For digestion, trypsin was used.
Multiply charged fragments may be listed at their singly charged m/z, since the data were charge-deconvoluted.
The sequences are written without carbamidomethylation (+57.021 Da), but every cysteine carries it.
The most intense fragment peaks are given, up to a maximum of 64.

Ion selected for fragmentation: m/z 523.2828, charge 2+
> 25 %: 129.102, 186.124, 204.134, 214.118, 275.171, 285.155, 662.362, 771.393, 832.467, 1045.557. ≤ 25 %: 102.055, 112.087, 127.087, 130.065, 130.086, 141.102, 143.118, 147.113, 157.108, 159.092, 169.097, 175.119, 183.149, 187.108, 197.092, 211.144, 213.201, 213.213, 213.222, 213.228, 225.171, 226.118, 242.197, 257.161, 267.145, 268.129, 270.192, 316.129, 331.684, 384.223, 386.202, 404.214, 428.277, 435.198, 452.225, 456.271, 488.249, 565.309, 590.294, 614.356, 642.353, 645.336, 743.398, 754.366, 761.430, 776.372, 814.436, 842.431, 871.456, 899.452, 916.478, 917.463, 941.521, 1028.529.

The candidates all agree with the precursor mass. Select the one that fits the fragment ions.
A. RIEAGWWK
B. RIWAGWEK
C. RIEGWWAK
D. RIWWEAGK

It is D, RIWWEAGK.

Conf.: 0.99
Marked peaks:
m/z 186.124: y2-H2O
m/z 771.393: b5
m/z 1045.557: precursor
m/z 129.102: y1-H2O
m/z 204.134: y2
m/z 275.171: y3
m/z 147.113: y1
m/z 899.452: b7
m/z 842.431: b6
m/z 130.086: y1-NH3
m/z 743.398: a5
m/z 814.436: a6
m/z 642.353: b4
m/z 614.356: a4
m/z 871.456: a7
m/z 456.271: b3
m/z 257.161: y3-H2O
m/z 102.055: immonium E
m/z 754.366: b5-NH3
m/z 590.294: y5
m/z 187.108: y2-NH3
m/z 404.214: y4
m/z 386.202: b5 2+
m/z 112.087: immonium R-NH3
m/z 270.192: b2
m/z 428.277: a3
m/z 159.092: immonium W
m/z 776.372: y6
m/z 242.197: a2